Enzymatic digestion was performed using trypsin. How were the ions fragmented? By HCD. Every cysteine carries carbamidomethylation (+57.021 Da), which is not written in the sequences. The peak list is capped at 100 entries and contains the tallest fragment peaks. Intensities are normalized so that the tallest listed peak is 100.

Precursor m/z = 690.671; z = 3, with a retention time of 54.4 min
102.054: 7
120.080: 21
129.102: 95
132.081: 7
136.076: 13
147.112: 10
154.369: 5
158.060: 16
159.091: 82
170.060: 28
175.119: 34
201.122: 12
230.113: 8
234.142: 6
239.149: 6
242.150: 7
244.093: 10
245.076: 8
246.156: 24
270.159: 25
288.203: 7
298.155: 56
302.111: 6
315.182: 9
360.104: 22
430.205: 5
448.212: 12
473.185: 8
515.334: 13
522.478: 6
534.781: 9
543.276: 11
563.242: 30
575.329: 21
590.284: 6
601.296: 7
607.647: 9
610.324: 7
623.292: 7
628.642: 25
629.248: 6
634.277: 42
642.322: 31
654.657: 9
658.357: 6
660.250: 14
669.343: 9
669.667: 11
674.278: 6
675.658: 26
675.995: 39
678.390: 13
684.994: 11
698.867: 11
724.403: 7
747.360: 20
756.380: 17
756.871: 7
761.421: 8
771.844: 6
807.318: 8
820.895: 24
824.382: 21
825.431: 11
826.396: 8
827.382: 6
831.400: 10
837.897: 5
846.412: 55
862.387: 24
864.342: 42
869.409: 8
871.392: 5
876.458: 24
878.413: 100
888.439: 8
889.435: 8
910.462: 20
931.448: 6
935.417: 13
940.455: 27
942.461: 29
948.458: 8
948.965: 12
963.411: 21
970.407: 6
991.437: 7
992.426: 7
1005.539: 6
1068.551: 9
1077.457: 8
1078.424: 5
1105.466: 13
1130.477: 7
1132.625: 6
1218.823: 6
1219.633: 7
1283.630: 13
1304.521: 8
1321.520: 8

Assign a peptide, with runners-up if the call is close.
WKDEDISQKDM(ox)YNIIR (99%)

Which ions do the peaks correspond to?
175.119 → y1
288.203 → y2
515.334 → y4
678.390 → y5
825.431 → y6
940.455 → y7
1068.551 → y8
534.781 → y8(2+)
1283.630 → y10
642.322 → y10(2+)
698.867 → y11(2+)
756.380 → y12(2+)
820.895 → y13(2+)
878.413 → y14(2+)
942.461 → y15(2+)
628.642 → y15(3+)
315.182 → b2
430.205 → b3
674.278 → b5
623.292 → b10(2+)
948.458 → b15(2+)
876.458 → y7-CH4SO
610.324 → y10-CH4SO(2+)
846.412 → y14-CH4SO(2+)
869.409 → y14-H2O(2+)
910.462 → y15-CH4SO(2+)
298.155 → b2-NH3
684.994 → parent-NH3(3+)
360.104 → int. DED
473.185 → int. DEDI
102.054 → E immonium
136.076 → Y immonium
159.091 → W immonium
948.965 → b15(2+) iso1